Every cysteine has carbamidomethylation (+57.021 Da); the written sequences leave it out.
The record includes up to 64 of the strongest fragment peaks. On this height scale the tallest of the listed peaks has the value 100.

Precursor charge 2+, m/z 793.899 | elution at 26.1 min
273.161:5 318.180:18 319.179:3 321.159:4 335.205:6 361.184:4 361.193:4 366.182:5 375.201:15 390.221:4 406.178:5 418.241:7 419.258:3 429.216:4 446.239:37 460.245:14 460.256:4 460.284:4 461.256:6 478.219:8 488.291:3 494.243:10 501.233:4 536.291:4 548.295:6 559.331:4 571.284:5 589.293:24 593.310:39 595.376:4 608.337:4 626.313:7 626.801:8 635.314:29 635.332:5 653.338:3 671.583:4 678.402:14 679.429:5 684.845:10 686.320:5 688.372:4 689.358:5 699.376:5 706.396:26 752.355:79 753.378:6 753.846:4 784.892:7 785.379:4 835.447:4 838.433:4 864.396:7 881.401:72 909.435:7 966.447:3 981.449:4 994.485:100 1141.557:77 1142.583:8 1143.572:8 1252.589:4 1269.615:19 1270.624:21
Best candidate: FAVQFLEYEVDAR, 99%
Theoretical neutral mass: 1585.7777 Da; Matched intensity: 77%; Backbone bonds with an ion: 9 of 12; Order taken from the database: F1-A2, D11-R13
Peaks accounted for: 361.18 is y3, 460.26 is y4, 589.29 is y5, 752.36 is y6, 881.40 is y7, 994.49 is y8, 1141.56 is y9, 571.28 is y9 2+, 1269.62 is y10, 635.31 is y10 2+, 684.85 is y11 2+, 318.18 is b3, 446.24 is b4, 593.31 is b5, 706.40 is b6, 835.45 is b7, 1252.59 is y10-NH3, 626.31 is y10-H2O 2+, 626.80 is y10-NH3 2+, 429.22 is b4-NH3, 688.37 is b6-H2O, 689.36 is b6-NH3, 678.40 is a6, 784.89 is parent-H2O 2+, 785.38 is parent-NH3 2+, 375.20 is internal-VQF, 488.29 is internal-VQFL, 1270.62 is y10 isotope

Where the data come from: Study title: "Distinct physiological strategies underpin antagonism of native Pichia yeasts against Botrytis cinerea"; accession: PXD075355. Species listed for the study: Pichia kudriavzevii and Pichia kluyveri. Recorded for this sample: material: cells from culture; treatment: mono-culture. Digested with trypsin. Run on timsTOF Pro.